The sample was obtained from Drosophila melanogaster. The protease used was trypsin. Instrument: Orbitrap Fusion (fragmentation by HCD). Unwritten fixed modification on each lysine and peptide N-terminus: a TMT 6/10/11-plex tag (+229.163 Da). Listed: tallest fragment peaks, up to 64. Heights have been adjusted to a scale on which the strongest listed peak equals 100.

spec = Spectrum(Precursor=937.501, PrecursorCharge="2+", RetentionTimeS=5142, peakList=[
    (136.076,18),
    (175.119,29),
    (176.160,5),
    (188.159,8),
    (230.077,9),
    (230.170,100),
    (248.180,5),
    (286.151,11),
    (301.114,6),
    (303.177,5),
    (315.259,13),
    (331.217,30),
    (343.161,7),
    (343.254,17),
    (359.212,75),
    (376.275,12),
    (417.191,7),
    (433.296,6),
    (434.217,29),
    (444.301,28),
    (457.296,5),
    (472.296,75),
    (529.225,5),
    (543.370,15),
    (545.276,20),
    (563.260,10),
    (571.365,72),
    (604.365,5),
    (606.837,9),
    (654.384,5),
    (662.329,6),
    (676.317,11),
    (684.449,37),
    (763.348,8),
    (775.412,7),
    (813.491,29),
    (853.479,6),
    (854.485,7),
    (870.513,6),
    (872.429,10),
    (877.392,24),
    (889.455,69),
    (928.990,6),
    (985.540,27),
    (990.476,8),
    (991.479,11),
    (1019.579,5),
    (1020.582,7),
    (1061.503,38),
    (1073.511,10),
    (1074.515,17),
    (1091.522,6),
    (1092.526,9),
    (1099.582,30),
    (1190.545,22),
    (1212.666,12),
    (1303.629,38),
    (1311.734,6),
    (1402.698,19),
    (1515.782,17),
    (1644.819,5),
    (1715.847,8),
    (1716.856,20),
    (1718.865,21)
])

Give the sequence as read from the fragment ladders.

Since the precursor at m/z 937.501 has charge 2+, its neutral mass is 1872.987 Da.

Start at 19.018 (water plus a proton) and follow the y series from the C-terminus:
y1 175.119: +156.101 = R
y2 303.177: +128.058 = Q
y3 434.217: +131.040 = M
y4 563.260: +129.043 = E
y5 662.329: +99.069 = V
y6 775.412: +113.083 = L/I
y7 889.455: +114.043 = N
y9 1061.503: +172.048 = possibly D + G (order not shown)
y10 1190.545: +129.042 = E
y11 1303.629: +113.084 = L/I
y12 1402.698: +99.069 = V
y13 1515.782: +113.084 = L/I
From the last y ion to the whole peptide (MH+): 358.21 = E with the terminal +229.16

b ions in order from the N-terminus, measured from a proton (1.007):
b1 359.212: +358.205 = E with the terminal +229.16
b2 472.296: +113.084 = L/I
b3 571.365: +99.069 = V
b4 684.449: +113.084 = L/I
b5 813.491: +129.042 = E
b6 870.513: +57.022 = G
b7 985.540: +115.027 = D
b8 1099.582: +114.042 = N
b9 1212.666: +113.084 = L/I
b10 1311.734: +99.068 = V

Calculated mass 1872.982 Da; matched peptide ELVLEGDNLVEMQR. The ladders do not distinguish L from I.

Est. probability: 99%
Assigned peaks:
175.119	y1
303.177	y2
434.217	y3
563.260	y4
662.329	y5
775.412	y6
889.455	y7
1061.503	y9
1190.545	y10
1303.629	y11
1402.698	y12
1515.782	y13
359.212	b1
472.296	b2
571.365	b3
684.449	b4
813.491	b5
870.513	b6
985.540	b7
1099.582	b8
1212.666	b9
1311.734	b10
286.151	y2-NH3
417.191	y3-NH3
872.429	y7-NH3
331.217	a1
444.301	a2
543.370	a3
928.990	precursor-NH3++
230.077	internal DN
343.161	internal DNL
230.170	intact tag